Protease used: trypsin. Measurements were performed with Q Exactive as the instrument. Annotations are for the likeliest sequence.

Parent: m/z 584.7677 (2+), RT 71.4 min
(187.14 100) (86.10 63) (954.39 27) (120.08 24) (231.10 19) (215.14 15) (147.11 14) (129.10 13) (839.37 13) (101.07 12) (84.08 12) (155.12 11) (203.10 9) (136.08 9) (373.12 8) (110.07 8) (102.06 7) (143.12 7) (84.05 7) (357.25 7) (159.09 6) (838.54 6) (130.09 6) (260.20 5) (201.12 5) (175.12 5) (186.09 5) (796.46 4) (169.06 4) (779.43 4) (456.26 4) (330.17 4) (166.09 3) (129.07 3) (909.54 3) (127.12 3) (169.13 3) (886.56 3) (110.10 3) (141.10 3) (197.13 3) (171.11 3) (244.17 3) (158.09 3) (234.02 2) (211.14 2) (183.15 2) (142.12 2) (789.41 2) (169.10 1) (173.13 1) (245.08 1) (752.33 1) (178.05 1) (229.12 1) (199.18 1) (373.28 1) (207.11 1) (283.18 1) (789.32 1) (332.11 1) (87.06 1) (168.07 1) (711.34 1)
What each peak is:
mz,ion
84.05,imm. E-18
86.10,imm. L/I
102.06,imm. E
120.08,imm. F
159.09,imm. W
166.09,y1
187.14,a2
197.13,b2-18
201.12,LD-28 internal
215.14,b2
229.12,LD internal
245.08,DE internal
330.17,b3
752.33,y5
839.37,y6
954.39,y7
Best hit: TLDSWRDEF
How sure: 0.95
Formula: C52H73N13O18
Theoretical neutral mass: 1167.5197 Da
Mass error: +1.0 ppm
Explained intensity: 55%
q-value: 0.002
Residues whose order the peaks leave open: T1-L2, W5-E8